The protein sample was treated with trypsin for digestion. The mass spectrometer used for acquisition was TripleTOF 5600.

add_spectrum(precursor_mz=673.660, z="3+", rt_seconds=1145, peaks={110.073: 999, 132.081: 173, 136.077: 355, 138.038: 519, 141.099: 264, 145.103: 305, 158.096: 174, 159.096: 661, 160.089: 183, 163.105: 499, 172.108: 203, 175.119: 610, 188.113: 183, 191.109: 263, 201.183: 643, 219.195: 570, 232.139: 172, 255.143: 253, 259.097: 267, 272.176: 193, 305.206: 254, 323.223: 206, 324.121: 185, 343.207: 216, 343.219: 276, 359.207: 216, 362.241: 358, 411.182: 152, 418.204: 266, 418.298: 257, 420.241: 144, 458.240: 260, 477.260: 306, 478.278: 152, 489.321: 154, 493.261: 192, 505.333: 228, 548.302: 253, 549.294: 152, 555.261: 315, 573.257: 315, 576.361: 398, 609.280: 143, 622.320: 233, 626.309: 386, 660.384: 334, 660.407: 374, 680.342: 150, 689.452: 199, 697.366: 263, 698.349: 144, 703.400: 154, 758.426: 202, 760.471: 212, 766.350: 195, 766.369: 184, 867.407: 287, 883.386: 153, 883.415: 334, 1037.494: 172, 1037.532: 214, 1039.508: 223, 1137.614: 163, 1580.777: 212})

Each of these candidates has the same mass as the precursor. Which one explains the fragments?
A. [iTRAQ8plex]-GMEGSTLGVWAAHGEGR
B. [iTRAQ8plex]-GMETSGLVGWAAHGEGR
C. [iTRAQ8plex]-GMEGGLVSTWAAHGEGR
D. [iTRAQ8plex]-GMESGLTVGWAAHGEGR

Best fit: A

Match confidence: 99%
Marked peaks: 110.073 -> immonium H, 175.119 -> y1, 626.309 -> y6, 362.241 -> b1, 883.415 -> y8, 555.261 -> y5, 867.407 -> b6, 418.204 -> y4, 622.320 -> b3, 1039.508 -> y10, 1037.532 -> b8, 766.369 -> b5, 232.139 -> y2, 609.280 -> y6-17